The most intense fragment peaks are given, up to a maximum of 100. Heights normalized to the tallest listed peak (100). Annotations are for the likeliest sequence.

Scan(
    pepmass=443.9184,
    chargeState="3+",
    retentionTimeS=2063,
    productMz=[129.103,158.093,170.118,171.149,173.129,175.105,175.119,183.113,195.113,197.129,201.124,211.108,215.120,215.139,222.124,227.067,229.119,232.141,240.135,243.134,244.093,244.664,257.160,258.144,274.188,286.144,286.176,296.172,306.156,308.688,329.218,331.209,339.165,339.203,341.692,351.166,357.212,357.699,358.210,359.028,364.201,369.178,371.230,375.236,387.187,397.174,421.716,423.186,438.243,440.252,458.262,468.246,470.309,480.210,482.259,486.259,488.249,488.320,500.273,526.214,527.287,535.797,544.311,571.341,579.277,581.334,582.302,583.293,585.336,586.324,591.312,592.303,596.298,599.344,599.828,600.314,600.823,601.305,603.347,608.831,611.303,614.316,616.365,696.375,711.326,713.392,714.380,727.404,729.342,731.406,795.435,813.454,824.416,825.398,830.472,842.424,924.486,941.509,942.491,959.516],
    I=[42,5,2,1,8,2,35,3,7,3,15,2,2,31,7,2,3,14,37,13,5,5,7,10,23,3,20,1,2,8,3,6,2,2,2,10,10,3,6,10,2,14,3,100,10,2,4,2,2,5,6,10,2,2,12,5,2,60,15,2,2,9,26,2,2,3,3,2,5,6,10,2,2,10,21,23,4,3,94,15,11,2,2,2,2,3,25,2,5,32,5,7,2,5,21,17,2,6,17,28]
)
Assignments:
mz,ion
375.236,y3
603.347,y5
488.320,y4
240.135,int(EK-H2O)
175.119,y1
731.406,y6
215.139,a2
959.516,y8
544.311,y9(2+)
714.380,y6-NH3
274.188,y2
600.314,y10-NH3(2+)
599.828,y10-H2O(2+)
830.472,y7
842.424,b7
942.491,y8-NH3
608.831,y10(2+)
500.273,b4
201.124,int(TV)
369.178,int(EKE-H2O)
243.134,b2
482.259,b4-H2O
599.344,b5
387.187,int(EKE)
357.212,int(KEV)
258.144,int(EK)
535.797,y9-NH3(2+)
173.129,int(TV-CO)
813.454,y7-NH3
257.160,y2-NH3
586.324,y5-NH3
358.210,y3-NH3
941.509,y8-H2O
158.093,y1-NH3
486.259,int(EKEV)
825.398,b7-NH3
585.336,y5-H2O
244.093,int(QD)
244.664,y4(2+)
421.716,b7(2+)
183.113,int(TV-H2O)
581.334,b5-H2O
229.119,int(EV)
713.392,y6-H2O
371.230,b3
824.416,b7-H2O
727.404,b6
364.201,b6(2+)
339.203,int(KEV-H2O)
470.309,y4-H2O
438.243,parent-NH3(3+)
211.108,int(EV-H2O)
Likeliest peptide: LEKEVQDLTVR [99%]
Modified residues: none | Molecular formula: C57H100N16O20 | Error: +2.5 ppm | Intensity explained: 77% | Backbone bonds with an ion: 10 of 10 | Protein match: GrpE protein homolog 2, mitochondrial (GRPEL2, Q8TAA5) | Location: 69-79 | Protein's organism: Homo sapiens | Neutral mass: 1328.733 Da | Residues whose order the peaks leave open: none

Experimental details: Sample organism: Homo sapiens. Protease: trypsin. Fragmentation was carried out by HCD.